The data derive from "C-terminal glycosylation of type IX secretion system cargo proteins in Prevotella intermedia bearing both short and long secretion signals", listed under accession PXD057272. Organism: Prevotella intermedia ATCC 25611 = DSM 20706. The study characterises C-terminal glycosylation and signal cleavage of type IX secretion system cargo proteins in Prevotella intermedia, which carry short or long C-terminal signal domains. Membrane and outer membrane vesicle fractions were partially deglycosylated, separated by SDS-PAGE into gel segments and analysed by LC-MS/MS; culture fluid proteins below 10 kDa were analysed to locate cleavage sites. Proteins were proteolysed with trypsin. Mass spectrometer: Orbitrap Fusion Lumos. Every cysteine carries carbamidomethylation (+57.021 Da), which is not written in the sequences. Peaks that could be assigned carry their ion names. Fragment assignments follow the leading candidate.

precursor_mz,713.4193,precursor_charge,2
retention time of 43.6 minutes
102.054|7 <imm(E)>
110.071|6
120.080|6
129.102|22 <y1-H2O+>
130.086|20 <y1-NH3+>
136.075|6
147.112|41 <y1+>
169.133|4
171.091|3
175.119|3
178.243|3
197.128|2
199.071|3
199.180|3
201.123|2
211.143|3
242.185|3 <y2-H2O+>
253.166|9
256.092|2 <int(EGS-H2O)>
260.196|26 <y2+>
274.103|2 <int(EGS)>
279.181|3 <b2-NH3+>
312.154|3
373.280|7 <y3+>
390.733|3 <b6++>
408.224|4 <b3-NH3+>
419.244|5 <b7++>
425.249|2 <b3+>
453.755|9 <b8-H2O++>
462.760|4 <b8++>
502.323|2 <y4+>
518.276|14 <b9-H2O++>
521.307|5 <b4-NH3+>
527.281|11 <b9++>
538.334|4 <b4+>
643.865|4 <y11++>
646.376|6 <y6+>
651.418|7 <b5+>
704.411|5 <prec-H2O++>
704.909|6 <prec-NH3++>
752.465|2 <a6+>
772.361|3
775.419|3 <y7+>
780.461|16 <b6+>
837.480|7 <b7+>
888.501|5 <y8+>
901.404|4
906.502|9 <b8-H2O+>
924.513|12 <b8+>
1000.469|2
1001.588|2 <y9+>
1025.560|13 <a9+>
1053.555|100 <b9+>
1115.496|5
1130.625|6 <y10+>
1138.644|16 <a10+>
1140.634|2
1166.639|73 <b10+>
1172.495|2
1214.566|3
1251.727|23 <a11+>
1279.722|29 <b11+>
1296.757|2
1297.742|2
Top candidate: [Delta:H(2)C(2)]-IRELLEGSELIK
Posterior probability: 85%
Modified residues: an acetaldehyde adduct on the N-terminus
Error: +0.1 ppm
Matched intensity: 87%
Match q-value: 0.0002